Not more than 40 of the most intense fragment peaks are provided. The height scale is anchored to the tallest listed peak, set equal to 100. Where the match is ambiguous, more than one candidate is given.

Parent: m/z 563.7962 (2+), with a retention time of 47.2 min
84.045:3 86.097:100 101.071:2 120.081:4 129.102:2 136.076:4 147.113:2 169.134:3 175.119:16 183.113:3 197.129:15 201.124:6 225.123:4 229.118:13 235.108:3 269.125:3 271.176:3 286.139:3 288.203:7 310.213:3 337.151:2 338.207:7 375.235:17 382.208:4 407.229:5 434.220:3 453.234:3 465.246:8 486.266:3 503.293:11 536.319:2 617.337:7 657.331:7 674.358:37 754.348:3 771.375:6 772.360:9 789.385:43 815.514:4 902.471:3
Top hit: (pyro)-QLLDGNQSLR
Assignment confidence: high
Not ruled out: none close
PTMs: cyclisation to pyroglutamate on the N-terminus; Monoisotopic mass: 1125.5778 Da; Error: +0.0 ppm; Share of listed intensity explained: 86%; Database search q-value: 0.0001; From protein: PatA subfamily (sll0038, Q55448); Organism: Synechocystis sp.; Measured neutral mass: 1125.578 Da; Order not fixed by the main ion series: Q1-L2
Peak assignments: y1 (175.119) | y2 (288.203) | y3 (375.235) | y4 (503.293) | y5 (617.337) | y6 (674.358) | y7 (789.385) | y8 (902.471) | b2 (225.123) | b3 (338.207) | b4 (453.234) | y2-NH3 (271.176) | y4-NH3 (486.266) | y6-NH3 (657.331) | y7-H2O (771.375) | y7-NH3 (772.360) | a1 (84.045) | a2 (197.129) | a3 (310.213) | int(SL-H2O) (183.113) | int(SL) (201.124) | int(LD) (229.118) | int(LDG) (286.139) | Imm-L/I (86.097) | Imm-Q (101.071)

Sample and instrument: The sample was sourced from Synechocystis sp. PCC 6803 substr. GT-I. Conditions of this sample: strain: PCC 6803 substrain GT-I; material: cells; medium: BG-11; setting: turbidostat photobioreactor, artificial day-night light regime, 7% CO2. Proteolysis was carried out with trypsin. How were the spectra acquired? On Q Exactive HF, using HCD.